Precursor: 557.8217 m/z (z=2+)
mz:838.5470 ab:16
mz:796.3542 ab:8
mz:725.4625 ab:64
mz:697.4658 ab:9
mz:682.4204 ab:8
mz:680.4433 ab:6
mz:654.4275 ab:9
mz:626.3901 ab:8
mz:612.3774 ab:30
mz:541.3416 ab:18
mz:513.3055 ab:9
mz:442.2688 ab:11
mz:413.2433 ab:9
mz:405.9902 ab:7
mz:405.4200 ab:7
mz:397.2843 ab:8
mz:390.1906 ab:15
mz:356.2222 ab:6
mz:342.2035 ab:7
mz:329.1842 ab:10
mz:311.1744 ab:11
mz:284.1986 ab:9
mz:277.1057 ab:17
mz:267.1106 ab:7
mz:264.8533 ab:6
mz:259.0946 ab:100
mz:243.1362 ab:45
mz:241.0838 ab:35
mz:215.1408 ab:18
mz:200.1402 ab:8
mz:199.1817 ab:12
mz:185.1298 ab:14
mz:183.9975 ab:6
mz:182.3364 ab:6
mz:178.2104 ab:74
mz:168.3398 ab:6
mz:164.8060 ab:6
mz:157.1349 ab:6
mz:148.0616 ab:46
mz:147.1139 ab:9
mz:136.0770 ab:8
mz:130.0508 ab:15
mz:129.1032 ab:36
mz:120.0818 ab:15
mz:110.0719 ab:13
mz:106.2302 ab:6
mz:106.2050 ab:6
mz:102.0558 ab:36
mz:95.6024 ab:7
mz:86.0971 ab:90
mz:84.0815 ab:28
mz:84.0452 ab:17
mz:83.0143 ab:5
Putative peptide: [Acetyl]-VTAKAVLDQK (good, 90%)
Elemental formula: C49H87N13O16
Theoretical neutral mass: 1113.6394 Da
Cleavages seen: 6 of 9
Annotation: y1 147.1139; b2 243.1362; b4 442.2688; b5 513.3055; b6 612.3774; b7 725.4625; y1-H2O 129.1032; a2 215.1408; a7 697.4658; int AVL 284.1986; imm. Q-NH3 84.0452; imm. K-NH3 84.0815; imm. L/I 86.0971

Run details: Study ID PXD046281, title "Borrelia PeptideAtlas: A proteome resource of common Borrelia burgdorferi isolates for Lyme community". The specimen is from Borreliella burgdorferi. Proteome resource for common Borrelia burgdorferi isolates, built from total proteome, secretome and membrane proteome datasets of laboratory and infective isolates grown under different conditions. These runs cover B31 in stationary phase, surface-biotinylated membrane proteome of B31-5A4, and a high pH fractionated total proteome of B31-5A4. Recorded for this sample: run type: fraction series; strain: B31-5A4; extract: total proteome, high pH reversed-phase fractionation; fraction: fraction 9.